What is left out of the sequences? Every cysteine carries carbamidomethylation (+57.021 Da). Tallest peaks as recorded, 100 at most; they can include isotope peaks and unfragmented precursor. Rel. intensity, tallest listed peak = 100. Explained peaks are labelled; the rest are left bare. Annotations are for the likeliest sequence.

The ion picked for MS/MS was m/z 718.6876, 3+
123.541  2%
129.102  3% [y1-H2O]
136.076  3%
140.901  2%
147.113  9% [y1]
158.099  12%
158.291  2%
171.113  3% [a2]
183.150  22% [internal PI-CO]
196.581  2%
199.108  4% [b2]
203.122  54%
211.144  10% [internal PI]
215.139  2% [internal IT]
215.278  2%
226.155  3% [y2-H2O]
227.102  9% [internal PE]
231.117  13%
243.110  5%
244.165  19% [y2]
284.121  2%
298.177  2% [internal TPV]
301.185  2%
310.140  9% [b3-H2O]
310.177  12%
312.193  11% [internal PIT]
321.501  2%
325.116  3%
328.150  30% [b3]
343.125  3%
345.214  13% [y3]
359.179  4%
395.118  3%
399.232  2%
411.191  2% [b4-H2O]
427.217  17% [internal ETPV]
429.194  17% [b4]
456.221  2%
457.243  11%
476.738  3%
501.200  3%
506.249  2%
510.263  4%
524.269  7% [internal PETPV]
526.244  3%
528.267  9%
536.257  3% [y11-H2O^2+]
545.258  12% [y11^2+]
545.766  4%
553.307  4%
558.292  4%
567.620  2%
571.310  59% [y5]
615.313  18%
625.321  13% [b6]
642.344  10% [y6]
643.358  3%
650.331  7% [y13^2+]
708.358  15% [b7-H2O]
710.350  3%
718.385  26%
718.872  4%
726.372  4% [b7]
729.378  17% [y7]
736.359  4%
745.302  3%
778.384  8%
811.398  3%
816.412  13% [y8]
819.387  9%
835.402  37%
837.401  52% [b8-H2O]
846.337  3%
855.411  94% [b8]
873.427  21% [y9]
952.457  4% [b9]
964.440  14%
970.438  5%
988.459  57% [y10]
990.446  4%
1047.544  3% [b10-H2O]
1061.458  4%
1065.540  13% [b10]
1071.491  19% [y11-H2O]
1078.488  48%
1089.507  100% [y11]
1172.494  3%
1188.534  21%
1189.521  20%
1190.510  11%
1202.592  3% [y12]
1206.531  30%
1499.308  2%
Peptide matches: {"TPETPVTEPITN(deam)GSSAPETPK": "98%"}
PTMs: deamidation on N12
Theoretical neutral mass: 2153.0376 Da
Precursor mass error: +1.6 ppm
Bonds covered: 17 of 20
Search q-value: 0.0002
Protein match: Uncharacterized protein LOC113497167 isoform X2 (LOC113497167, A0A7E5VVM4)
Residues: 189-209

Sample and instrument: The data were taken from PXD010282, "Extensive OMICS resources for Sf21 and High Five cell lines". Species in the dataset: Spodoptera frugiperda and Trichoplusia ni. Experimental condition: strain: High Five; material: cells; extract: tryptic peptides, high pH reversed-phase prefractionated; method: MaxQuant Andromeda peak list, HCD FTMS. The digesting enzyme was trypsin. Fragment m/z values are singly charged equivalents where a charge could be assigned, and as recorded otherwise.